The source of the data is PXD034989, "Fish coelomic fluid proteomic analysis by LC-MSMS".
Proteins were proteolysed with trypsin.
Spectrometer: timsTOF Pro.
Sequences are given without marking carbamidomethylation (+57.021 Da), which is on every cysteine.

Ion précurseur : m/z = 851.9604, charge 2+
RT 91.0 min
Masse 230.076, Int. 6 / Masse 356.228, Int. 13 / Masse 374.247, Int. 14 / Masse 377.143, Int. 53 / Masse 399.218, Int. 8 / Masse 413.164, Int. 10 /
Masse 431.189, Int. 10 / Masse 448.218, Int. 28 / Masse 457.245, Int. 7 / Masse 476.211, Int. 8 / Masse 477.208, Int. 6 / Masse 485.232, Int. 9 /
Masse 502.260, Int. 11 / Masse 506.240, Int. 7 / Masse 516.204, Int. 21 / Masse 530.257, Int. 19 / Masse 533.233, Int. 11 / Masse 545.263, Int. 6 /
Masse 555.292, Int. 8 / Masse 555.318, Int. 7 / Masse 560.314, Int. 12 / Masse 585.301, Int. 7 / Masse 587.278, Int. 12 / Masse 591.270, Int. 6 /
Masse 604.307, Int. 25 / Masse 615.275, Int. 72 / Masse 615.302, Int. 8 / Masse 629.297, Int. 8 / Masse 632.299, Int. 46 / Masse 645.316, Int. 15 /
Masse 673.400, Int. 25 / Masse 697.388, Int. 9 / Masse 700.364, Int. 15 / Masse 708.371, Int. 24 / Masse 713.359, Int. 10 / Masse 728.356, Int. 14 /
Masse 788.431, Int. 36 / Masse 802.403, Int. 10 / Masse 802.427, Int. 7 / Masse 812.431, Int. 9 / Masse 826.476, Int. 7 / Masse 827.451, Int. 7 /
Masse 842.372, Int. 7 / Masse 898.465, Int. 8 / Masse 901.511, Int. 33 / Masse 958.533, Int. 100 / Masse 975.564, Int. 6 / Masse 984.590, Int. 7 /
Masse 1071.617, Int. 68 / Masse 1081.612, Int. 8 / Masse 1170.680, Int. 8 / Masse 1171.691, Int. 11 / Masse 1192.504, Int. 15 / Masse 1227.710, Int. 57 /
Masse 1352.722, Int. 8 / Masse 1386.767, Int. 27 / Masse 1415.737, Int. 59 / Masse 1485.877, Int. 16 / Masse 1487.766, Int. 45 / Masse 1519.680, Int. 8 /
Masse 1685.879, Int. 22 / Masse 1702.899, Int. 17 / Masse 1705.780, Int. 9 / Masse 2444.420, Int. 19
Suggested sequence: FDNVGVIGLDLWQVK
Conf.: 70%
Could also be: FDNVGVLGLDLWQVK (prob. 25%)
Precursor neutral mass: 1701.906 Da
Ion assignments for the first candidate: 230.076: internal DN; 356.228: y3-H2O+; 377.143: b3+; 448.218: a4+; 476.211: b4+; 516.204: b5-NH3+; 533.233: b5+; 560.314: y4+; 604.307: a6+; 615.275: b6-NH3+; 632.299: b6+; 673.400: y5+; 728.356: b7-NH3+; 788.431: y6+; 802.403: b8+; 898.465: b9-NH3+; 901.511: y7+; 958.533: y8+; 1071.617: y9+; 1170.680: y10+; 1171.691: y10+ 13C; 1227.710: y11+; 1702.899: parent+